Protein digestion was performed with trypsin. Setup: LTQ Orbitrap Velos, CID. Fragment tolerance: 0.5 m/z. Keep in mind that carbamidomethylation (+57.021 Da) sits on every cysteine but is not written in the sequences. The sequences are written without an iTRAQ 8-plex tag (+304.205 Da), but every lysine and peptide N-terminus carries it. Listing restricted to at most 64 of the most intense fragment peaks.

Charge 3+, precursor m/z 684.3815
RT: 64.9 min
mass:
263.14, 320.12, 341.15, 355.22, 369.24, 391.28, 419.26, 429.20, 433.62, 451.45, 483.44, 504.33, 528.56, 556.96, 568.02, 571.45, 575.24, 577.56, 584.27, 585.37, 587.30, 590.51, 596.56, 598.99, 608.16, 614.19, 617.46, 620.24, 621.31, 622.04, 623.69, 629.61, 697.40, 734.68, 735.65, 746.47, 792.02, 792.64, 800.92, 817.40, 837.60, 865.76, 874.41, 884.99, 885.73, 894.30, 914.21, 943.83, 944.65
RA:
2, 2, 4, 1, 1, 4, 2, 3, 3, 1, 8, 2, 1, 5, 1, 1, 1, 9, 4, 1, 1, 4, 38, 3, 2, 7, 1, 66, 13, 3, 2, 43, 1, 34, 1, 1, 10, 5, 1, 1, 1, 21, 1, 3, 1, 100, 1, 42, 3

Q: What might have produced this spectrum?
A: KEVFELLDM[Oxidation]GVF 0.99

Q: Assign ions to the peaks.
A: 584.27 (y5) | 483.44 (b3^2) | 556.96 (b4^2) | 734.68 (b7^2) | 792.02 (b8^2) | 865.76 (b9^2) | 894.30 (b10^2) | 943.83 (b11^2) | 884.99 (b10-H2O^2) | 585.37 (y5+i)

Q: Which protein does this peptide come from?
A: Protein CMSS1 (Cmss1, Q5FVR6, Rattus norvegicus), residues 252 to 263.

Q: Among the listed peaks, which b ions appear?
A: b3, b4, b7, b8, b9, b10 and b11.

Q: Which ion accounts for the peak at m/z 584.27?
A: Assignment for m/z 584.27: y5, i.e. the last 5 residues (DMGVF), charge 1+.